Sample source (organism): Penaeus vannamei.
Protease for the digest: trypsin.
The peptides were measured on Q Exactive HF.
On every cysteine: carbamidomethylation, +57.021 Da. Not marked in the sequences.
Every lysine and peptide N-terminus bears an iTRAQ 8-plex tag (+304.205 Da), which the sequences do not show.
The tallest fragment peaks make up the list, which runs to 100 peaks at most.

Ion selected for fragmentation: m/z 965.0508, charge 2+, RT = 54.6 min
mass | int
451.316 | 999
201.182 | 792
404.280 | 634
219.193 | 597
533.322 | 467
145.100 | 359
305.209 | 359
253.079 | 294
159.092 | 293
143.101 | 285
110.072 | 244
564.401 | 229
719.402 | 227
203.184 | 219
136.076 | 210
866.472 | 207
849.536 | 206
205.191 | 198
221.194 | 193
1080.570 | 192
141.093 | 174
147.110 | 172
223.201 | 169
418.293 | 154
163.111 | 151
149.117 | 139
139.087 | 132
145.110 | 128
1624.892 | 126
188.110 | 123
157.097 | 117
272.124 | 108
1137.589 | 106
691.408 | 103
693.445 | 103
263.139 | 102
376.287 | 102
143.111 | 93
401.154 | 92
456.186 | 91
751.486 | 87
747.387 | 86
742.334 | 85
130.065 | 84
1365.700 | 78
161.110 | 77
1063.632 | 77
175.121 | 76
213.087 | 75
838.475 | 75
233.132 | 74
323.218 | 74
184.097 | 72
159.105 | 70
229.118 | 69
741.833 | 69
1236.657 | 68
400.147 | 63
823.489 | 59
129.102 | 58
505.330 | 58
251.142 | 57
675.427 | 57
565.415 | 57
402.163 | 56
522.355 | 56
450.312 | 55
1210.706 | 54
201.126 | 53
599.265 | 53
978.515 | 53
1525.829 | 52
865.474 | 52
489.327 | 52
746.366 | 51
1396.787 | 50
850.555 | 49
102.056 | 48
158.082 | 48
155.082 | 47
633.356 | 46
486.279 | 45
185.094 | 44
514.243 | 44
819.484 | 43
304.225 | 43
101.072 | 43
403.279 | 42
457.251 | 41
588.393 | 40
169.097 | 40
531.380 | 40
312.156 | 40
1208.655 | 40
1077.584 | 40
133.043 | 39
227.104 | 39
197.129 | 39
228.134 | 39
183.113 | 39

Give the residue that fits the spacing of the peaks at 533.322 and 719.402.
The gap amounts to 186.080; the matching residue is tryptophan (W) at residue mass 186.079.

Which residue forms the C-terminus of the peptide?
K, that is, lysine.

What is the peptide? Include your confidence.
#1 VEWFVN(deam)GVEIK - 98%

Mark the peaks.
y1: 451.32
y2: 564.40
y3: 693.45
y5: 849.54
y7: 1063.63
y8: 1210.71
y9: 1396.79
y10: 1525.83
b1: 404.28
b2: 533.32
b3: 719.40
b4: 866.47
b6: 1080.57
b7: 1137.59
b8: 1236.66
b9: 1365.70
y3-18: 675.43
a1: 376.29
a2: 505.33
a3: 691.41
a4: 838.48
a8: 1208.66
int. VN(deam)G: 272.12
immonium E: 102.06
immonium W: 159.09

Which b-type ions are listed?
b1, b2, b3, b4, b6, b7, b8 and b9.